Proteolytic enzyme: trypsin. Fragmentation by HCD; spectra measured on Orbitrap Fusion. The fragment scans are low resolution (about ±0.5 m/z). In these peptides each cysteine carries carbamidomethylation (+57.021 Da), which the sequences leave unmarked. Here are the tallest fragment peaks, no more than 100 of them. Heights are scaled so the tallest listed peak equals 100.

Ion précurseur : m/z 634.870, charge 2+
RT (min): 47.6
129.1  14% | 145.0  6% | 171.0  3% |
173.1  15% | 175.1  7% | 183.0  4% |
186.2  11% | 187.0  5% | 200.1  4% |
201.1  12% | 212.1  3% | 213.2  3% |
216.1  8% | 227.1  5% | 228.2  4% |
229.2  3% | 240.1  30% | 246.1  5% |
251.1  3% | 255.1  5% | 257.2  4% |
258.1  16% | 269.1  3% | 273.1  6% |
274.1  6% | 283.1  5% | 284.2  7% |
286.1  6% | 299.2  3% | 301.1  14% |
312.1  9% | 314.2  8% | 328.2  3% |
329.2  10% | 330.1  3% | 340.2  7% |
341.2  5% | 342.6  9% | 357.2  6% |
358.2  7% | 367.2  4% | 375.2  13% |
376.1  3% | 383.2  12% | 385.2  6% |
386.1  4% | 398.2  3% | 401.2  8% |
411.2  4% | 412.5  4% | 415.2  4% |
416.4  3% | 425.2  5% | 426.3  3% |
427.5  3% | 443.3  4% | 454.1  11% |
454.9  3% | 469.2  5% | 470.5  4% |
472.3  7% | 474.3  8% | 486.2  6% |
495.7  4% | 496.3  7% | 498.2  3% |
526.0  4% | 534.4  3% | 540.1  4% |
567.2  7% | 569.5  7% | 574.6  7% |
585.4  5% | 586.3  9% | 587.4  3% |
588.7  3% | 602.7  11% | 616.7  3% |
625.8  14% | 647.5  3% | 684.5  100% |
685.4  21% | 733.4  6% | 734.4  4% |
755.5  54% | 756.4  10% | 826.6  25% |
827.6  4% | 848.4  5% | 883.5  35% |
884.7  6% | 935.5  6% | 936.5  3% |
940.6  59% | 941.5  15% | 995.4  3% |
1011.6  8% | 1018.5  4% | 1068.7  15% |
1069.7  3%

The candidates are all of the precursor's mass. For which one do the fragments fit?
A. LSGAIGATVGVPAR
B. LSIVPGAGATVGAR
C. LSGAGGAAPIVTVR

LSGAGGAAPIVTVR, choice C. The number of matched b and y ions is 12 for A, 8 for B and 21 for C.

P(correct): 99%
Peak identities: 175.1 is y1, 375.2 is y3, 474.3 is y4, 587.4 is y5, 684.5 is y6, 755.5 is y7, 826.6 is y8, 883.5 is y9, 940.6 is y10, 1011.6 is y11, 1068.7 is y12, 201.1 is b2, 258.1 is b3, 329.2 is b4, 443.3 is b6, 585.4 is b8, 257.2 is y2-NH3, 357.2 is y3-H2O, 183.0 is b2-H2O, 240.1 is b3-H2O, 425.2 is b6-H2O, 496.3 is b7-H2O, 567.2 is b8-H2O, 173.1 is a2, 301.1 is a4, 415.2 is a6, 625.8 is p-H2O^2, 376.1 is y3 13C, 685.4 is y6 13C, 756.4 is y7 13C, 827.6 is y8 13C, 884.7 is y9 13C, 941.5 is y10 13C, 1069.7 is y12 13C